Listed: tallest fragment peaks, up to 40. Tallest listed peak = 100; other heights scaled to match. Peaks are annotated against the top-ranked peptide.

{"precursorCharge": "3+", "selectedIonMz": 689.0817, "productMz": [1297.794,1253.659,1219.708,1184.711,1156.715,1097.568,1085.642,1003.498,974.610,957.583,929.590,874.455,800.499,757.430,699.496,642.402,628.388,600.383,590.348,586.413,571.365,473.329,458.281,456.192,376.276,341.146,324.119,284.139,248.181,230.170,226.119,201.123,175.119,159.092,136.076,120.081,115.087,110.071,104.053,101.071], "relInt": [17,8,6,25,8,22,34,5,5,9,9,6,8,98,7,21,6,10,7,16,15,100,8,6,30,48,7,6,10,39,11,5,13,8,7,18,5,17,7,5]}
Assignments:
y1 376.28
y2 473.33
y3 586.41
y4 699.50
b2 458.28
b3 571.37
b4 642.40
b5 757.43
b8 1097.57
b10 1253.66
internal PQ 226.12
internal DPQ 341.15
imm. Q 101.07
intact tag 230.17
Proposed peptides:
#1 (tmt)-DLLADPQDVGLLLPK(tmt) [near certain]
Theoretical neutral mass: 2064.2236 Da
Explained intensity: 62%
Bond coverage: 10 of 14
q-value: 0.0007
Taxon: Homo sapiens

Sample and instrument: The sample originates from Homo sapiens. The sample: material: esophageal biopsy; multiplexed: Barrett's esophagus, paired adjacent normal and non-Barrett's control biopsies. Proteins were proteolysed with trypsin. The instrument used was Q Exactive HF-X. Peaks come from MaxQuant's processed lists, in which most multiply charged fragments are given as 1+.